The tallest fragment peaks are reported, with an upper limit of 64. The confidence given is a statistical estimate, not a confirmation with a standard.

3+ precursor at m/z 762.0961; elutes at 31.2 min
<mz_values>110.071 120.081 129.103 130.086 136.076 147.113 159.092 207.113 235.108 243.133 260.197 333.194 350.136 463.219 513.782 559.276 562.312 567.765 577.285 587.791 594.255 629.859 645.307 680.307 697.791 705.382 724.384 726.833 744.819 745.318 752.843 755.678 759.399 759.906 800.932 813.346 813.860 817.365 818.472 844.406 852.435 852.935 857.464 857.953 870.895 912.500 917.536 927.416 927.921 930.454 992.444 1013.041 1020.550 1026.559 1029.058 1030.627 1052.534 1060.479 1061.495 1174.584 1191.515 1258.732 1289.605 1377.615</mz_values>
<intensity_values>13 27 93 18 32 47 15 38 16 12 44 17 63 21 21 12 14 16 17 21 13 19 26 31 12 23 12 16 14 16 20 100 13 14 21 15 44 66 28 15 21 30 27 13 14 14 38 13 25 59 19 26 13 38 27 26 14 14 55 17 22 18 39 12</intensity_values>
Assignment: KVTLELGGNNPMIVLKDSDIK 99%
Modifications: none | Formula: C100H174N26O32S | Stretches of unproven order: K1-V2, T3-E5, G7-N10, D17-D19
Peak assignments:
- y1-H2O, 129.10
- y1, 147.11
- y2, 260.20
- y8, 917.54
- b10, 1026.56
- y7, 818.47
- y16²⁺, 857.46
- y19²⁺, 1029.06
- b19²⁺, 1013.04
- y9, 1030.63
- y6, 705.38
- b10²⁺, 513.78
- y15²⁺, 800.93
- y11²⁺, 629.86
- y1-NH3, 130.09
- y11, 1258.73
- y5, 577.29
- b11²⁺, 562.31
- y19-NH3²⁺, 1020.55
- y5-H2O, 559.28
Probably mixed in: AYDLMLHSEMWK, charge 2, m/z 762.36; its peaks: b2 235.11, y2 333.19, b3 350.14, b4 463.22, y5 680.31, y6 817.37, b7 844.41, y7 930.45, b9 1060.48, y8 1061.50, y9 1174.58, b10 1191.52, y10 1289.61

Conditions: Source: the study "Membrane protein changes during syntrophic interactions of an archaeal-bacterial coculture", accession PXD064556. Species listed for the study: Nitratidesulfovibrio vulgaris str. Hildenborough and Methanococcus maripaludis S2. Experimental condition: treatment: monoculture; material: whole cells; medium: CCMA medium, anaerobic, 37 °C; time: stationary phase. The protein sample was treated with trypsin for digestion. Data were collected with HCD fragmentation on Orbitrap Exploris 480.